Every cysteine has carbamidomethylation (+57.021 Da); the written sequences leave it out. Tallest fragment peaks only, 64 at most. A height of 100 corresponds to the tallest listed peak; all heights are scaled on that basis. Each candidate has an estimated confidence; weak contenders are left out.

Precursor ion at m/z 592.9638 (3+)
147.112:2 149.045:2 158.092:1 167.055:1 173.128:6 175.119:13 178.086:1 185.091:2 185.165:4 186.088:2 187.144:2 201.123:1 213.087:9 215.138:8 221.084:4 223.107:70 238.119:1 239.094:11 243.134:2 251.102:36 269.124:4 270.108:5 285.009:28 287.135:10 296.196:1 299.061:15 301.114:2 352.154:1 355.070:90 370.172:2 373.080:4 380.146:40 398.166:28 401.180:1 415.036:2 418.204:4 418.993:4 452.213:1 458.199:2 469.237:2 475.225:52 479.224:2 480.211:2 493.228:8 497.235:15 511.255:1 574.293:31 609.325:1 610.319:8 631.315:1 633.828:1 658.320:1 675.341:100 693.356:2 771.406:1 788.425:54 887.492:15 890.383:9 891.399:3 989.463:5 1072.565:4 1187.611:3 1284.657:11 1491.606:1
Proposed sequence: SYELPDGQVITVGNER
Estimated probability: 0.99
Lower-ranked matches: none
Modified residues: none
Precursor mass error: +0.3 ppm
Matched intensity: 74%
Bonds covered: 12 of 15
Order taken from the database: S1-Y2, G7-Q8, N14-E15
Marked peaks:
147.112 2 none
149.045 2 none
158.092 1 y1-NH3
167.055 1 none
173.128 6 internal TV-CO
175.119 13 y1
178.086 1 none
185.091 2 internal PD-CO
185.165 4 none
186.088 2 internal GQ
187.144 2 internal IT-CO
201.123 1 internal TV
213.087 9 internal PD
215.138 8 internal IT
221.084 4 none
223.107 70 a2
238.119 1 y4++
239.094 11 none
243.134 2 internal EL
251.102 36 b2
269.124 4 none
270.108 5 internal PDG
285.009 28 none
287.135 10 y2-NH3
296.196 1 none
299.061 15 none
301.114 2 internal DGQ
352.154 1 a3
355.070 90 none
370.172 2 none
373.080 4 none
380.146 40 b3
398.166 28 internal PDGQ
401.180 1 y3-NH3
415.036 2 none
418.204 4 y3
418.993 4 none
452.213 1 none
458.199 2 y4-NH3
469.237 2 none
475.225 52 y4
479.224 2 none
480.211 2 none
493.228 8 b4
497.235 15 internal PDGQV
511.255 1 none
574.293 31 y5
609.325 1 none
610.319 8 internal PDGQVI
631.315 1 none
633.828 1 y12-H2O++
658.320 1 y6-NH3
675.341 100 y6
693.356 2 none
771.406 1 y7-NH3
788.425 54 y7
887.492 15 y8
890.383 9 b8
891.399 3 none
989.463 5 b9
1072.565 4 y10
1187.611 3 y11
1284.657 11 y12
1491.606 1 none

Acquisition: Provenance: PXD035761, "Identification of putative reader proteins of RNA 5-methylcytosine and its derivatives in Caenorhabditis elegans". The material is from Caenorhabditis elegans. Peptides were generated by digestion with trypsin. Recorded on Q Exactive. The software merged each recognised isotope cluster into one peak at charge 1.